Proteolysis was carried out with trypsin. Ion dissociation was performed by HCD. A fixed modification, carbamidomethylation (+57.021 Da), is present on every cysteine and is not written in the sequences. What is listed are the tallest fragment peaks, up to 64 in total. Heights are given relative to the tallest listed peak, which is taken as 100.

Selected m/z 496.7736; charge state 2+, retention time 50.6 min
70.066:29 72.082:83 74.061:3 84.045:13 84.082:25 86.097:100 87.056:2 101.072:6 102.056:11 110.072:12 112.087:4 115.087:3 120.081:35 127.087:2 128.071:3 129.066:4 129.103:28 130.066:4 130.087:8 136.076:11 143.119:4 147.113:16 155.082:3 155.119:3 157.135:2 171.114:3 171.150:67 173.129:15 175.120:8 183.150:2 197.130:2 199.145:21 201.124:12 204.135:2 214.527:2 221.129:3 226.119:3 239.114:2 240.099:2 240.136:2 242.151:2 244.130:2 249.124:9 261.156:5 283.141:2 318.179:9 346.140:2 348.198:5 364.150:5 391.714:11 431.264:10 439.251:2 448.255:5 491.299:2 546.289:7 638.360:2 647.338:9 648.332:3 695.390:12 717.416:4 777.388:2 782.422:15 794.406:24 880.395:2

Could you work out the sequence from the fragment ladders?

The 2+ precursor ion, m/z 496.7736, has neutral mass 991.533 Da.

We read the y series from the C-terminus, starting from water plus a proton (19.018):
y1 147.113: +128.095 = K
y2 261.156: +114.043 = N
y3 318.179: +57.023 = G
y4 431.264: +113.085 = L/I
y5 546.289: +115.025 = D
y6 647.338: +101.049 = T
y7 794.406: +147.068 = F
Final y -> MH+: 198.13 = tentatively V + V

Combined: <198.13>FTDLGNK. These steps give only the mass of each gap. Leu and Ile weigh the same, so both are written L.

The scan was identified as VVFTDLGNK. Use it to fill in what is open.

The gap of 198.13 is VV, calculated 198.137.
The whole peptide comes to 991.534 Da, against 991.533 measured.

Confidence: almost certain
Interpreted peaks:
  147.113 y(1)
  261.156 y(2)
  318.179 y(3)
  431.264 y(4)
  546.289 y(5)
  647.338 y(6)
  794.406 y(7)
  199.145 b(2)
  129.103 y(1)-18
  130.087 y(1)-17
  244.130 y(2)-17
  171.150 a(2)
  143.119 internal-LG-28
  171.114 internal-LG
  221.129 internal-FT-28
  249.124 internal-FT
  346.140 internal-FTD-18
  364.150 internal-FTD
  72.082 imm(V)
  74.061 imm(T)
  84.082 imm(K-17)
  86.097 imm(L/I)
  87.056 imm(N)
  120.081 imm(F)